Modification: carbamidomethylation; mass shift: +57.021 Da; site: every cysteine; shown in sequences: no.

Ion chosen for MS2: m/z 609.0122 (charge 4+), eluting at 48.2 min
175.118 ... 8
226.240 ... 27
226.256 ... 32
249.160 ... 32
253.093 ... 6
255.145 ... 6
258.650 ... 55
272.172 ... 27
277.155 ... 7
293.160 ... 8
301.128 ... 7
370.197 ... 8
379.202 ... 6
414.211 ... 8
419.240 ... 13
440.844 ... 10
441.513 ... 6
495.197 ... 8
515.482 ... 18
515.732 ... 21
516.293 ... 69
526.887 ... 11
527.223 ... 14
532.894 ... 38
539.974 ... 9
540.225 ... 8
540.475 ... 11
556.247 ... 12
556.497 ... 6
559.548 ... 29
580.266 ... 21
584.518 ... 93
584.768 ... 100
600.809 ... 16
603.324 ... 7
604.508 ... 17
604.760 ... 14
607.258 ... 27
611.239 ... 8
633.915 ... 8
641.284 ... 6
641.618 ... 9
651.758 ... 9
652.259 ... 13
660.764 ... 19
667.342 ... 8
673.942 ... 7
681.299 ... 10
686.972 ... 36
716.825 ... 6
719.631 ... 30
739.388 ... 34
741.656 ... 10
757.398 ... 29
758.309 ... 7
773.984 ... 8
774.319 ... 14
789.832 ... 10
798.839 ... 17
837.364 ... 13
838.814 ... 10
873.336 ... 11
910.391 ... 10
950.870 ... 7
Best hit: IYHDNDDESHRVDPGS(ph)PFPR, probability 65%; IYHDNDDES(ph)HRVDPGSPFPR, probability 30%
Fragment ions, taking the likeliest candidate:
584.768,parent-H3PO4++++ iso1
584.518,parent-H3PO4++++
516.293,y4
258.650,y4++
532.894,b13+++
739.388,y7-H3PO4
249.160,a2
719.631,y18+++
272.172,y2
798.839,b13++
604.508,parent-H2O++++
604.760,parent-NH3++++
774.319,y19+++ iso1
419.240,y3
837.364,y7
540.475,y18++++ iso2
873.336,b7
910.391,b16-H3PO4++
789.832,b13-H2O++
539.974,y18++++
773.984,y19+++
540.225,y18++++ iso1
370.197,y7-H3PO4++
293.160,y5-H3PO4++
414.211,b3
667.342,y12-H3PO4++
175.118,y1
758.309,b6
301.128,internal-YH
673.942,y17+++
277.155,b2
255.145,y2-NH3
253.093,internal-HD

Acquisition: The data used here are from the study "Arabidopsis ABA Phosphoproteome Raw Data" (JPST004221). The material is from Arabidopsis thaliana. Experimental condition: strain: Col-0; genotype: wild type; material: root; treatment: abscisic acid (ABA); dose: 50 µM; time: 0 min; extract: phosphopeptide enrichment (HAMMOC). Peptides were generated by digestion with trypsin. Tandem mass spectra were obtained on Q Exactive by means of HCD fragmentation.